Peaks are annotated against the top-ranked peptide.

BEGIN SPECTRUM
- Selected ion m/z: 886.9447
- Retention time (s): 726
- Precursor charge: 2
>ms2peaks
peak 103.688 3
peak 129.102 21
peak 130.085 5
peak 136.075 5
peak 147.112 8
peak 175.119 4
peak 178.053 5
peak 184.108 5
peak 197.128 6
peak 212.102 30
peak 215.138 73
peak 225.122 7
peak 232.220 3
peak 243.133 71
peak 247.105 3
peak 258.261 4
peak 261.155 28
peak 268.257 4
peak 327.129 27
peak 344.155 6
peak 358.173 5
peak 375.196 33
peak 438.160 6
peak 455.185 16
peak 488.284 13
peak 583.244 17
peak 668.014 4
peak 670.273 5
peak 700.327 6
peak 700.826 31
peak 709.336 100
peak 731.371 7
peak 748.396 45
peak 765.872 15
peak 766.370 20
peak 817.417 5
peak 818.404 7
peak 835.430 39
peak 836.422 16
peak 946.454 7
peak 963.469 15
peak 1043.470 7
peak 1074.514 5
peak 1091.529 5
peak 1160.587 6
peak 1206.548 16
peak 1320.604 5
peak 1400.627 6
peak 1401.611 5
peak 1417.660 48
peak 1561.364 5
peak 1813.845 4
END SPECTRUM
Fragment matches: 147.11 = y1, 261.16 = y2, 375.20 = y3, 488.28 = y4, 748.40 = y6, 835.43 = y7, 963.47 = y8, 1091.53 = y9, 1206.55 = y10, 1320.60 = y11, 1417.66 = y12, 709.34 = y12^2+, 765.87 = y13^2+, 243.13 = b2, 129.10 = y1-H2O, 130.09 = y1-NH3, 358.17 = y3-NH3, 731.37 = y6-NH3, 817.42 = y7-H2O, 818.40 = y7-NH3, 946.45 = y8-NH3, 1074.51 = y9-NH3, 1400.63 = y12-NH3, 700.33 = y12-H2O^2+, 700.83 = y12-NH3^2+, 225.12 = b2-H2O, 215.14 = a2, 184.11 = PN-CO internal, 212.10 = PN internal, 327.13 = PND internal, 344.16 = QQS internal, 455.19 = PNDQ internal, 583.24 = PNDQQ internal, 670.27 = PNDQQS internal, 136.08 = imm(Y), 766.37 = y13^2+ iso1
Candidate: EILPNDQQSPYLNNK (prob. 99%)
Molecular formula: C77H121N21O27 | Monoisotopic mass: 1771.8741 Da | Error: +0.4 ppm | Intensity explained: 90% | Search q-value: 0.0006 | Protein: DOCK family protein (zizA, Q86I66) | Taxon: Dictyostelium discoideum

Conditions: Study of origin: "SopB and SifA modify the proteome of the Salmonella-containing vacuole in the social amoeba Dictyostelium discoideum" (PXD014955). Species listed for the study: Dictyostelium discoideum and Salmonella enterica subsp. enterica serovar Typhimurium str. 14028S. Experimental condition: fraction: gel slice 2. Protease: trypsin. The spectra come from Q Exactive, and fragmentation was by HCD.